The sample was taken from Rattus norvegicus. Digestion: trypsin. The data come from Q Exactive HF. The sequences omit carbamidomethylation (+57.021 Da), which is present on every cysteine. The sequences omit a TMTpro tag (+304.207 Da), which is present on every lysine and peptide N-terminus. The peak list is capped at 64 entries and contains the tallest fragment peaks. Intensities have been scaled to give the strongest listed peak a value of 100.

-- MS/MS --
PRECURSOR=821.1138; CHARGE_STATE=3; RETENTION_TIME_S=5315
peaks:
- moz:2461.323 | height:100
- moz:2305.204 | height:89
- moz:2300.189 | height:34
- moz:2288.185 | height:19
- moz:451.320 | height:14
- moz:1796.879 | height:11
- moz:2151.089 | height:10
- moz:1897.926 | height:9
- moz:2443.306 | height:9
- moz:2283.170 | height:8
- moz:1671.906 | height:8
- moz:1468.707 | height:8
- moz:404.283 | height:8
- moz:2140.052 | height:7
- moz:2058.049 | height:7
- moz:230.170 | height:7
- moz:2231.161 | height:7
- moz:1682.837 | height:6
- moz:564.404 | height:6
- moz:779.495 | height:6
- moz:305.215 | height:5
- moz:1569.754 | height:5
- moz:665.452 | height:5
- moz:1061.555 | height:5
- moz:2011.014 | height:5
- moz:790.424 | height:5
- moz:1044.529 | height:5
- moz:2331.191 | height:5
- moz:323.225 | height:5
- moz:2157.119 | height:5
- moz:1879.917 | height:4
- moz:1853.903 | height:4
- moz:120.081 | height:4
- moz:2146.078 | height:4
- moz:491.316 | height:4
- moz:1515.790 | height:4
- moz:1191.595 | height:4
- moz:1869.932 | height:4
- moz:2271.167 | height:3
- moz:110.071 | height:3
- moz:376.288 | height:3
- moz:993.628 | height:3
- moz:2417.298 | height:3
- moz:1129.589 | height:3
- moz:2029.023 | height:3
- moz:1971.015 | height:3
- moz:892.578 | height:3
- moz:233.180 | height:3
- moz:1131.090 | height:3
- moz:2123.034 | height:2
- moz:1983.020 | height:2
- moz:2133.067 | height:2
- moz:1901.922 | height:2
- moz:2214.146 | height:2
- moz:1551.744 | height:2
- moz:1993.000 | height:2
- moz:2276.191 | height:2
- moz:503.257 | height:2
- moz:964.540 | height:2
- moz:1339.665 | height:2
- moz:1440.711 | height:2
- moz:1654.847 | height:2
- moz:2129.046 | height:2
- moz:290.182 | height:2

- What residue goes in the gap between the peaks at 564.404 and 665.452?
  Between the peaks lies a gap of 101.048, matching threonine (T), for which the residue mass is 101.048.

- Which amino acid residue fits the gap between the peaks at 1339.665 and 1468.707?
  The peaks are 129.042 apart, matching glutamate (E) with residue mass 129.043.

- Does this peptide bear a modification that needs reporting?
  No reportable modification.

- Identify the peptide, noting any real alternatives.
  VSPSDRDFMETLNTLK
ID confidence: firm, 99%

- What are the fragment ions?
  prec 2461.323; y1 451.320; b13 1796.879; b14 1897.926; y11 1671.906; b10 1468.707; b1 404.283; y15 2058.049; b12 1682.837; y2 564.404; y4 779.495; tag ion 305.215; b11 1569.754; y3 665.452; b7 1061.555; b15 2011.014; b5 790.424; b7-NH3 1044.529; b14-H2O 1879.917; imm F 120.081; b2 491.316; b8-NH3 1191.595; a14 1869.932; a1 376.288; y6 993.628; y14 1971.015; y5 892.578; a15 1983.020; b11-H2O 1551.744; b15-H2O 1993.000; b9 1339.665; a10 1440.711; a12 1654.847

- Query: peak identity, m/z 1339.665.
  m/z: 1339.665 | Ion: b9 | Description: the first 9 residues (VSPSDRDFM), charge 1+

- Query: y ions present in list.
  y1, y2, y3, y4, y5, y6, y11, y14 and y15.